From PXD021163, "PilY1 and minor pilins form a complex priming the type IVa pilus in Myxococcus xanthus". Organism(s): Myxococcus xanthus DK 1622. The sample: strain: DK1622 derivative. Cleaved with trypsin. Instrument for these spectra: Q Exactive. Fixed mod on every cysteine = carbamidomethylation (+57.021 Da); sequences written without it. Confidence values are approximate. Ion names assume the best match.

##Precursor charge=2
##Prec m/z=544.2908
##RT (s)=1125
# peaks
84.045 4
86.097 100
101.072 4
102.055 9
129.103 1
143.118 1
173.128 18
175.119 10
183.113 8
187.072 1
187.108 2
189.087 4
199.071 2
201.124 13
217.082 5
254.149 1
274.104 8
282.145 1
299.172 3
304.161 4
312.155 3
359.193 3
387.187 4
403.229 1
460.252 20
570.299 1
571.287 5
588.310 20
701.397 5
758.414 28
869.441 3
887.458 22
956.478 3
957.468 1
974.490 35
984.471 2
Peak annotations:
175.119: y1 +R
304.161: y2 +E
403.229: y3 +V
460.252: y4 +G
588.310: y5 +Q
701.397: y6 +L
758.414: y7 +G
887.458: y8 +E
974.490: y9 +S
201.124: b2 +IS
387.187: b4 +EG
570.299: y5-H2O
571.287: y5-NH3
869.441: y8-H2O
956.478: y9-H2O
957.468: y9-NH3
183.113: b2-H2O
312.155: b3-H2O
173.128: a2
359.193: a4
187.072: EG internal
189.087: SE-CO internal
199.071: SE-H2O internal
217.082: SE internal
274.104: SEG internal
299.172: GLQ internal
84.045: imm E-H2O
86.097: imm L/I
101.072: imm Q
102.055: imm E
Match: ISEGLQGVER (confidence 0.99)
Modified residues: none
Formula: C45H78N14O17
Theoretical neutral mass: 1086.5669 Da
Intensity explained: 97%
Cleavages seen: 9 of 9
Species: Myxococcus xanthus
Stretches of unproven order: none